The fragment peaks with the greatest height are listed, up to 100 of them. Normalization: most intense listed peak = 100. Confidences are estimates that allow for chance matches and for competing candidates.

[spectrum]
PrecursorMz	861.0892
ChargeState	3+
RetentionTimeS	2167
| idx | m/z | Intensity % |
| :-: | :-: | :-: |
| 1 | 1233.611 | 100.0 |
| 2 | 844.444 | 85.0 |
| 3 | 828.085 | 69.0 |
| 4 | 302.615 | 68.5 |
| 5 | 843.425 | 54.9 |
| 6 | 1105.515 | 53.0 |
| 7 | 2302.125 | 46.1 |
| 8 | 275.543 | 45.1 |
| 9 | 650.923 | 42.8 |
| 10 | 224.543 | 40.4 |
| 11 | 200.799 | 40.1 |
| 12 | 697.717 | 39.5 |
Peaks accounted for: y7+ 844.444, b10+ 1105.515, b11+ 1233.611
First choice: YPGPSYAQIQKDPEYPESVREK (prob. 0.60)
Precursor neutral mass: 2580.246 Da

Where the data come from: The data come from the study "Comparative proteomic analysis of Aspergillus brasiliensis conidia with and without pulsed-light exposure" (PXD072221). The sample comes from Aspergillus brasiliensis CBS 101740. Sample conditions: strain: CBS 101740; material: conidia; treatment: pulsed light; dose: 1.24 J/cm2. Enzyme used for proteolysis: trypsin. The instrument was Q Exactive HF.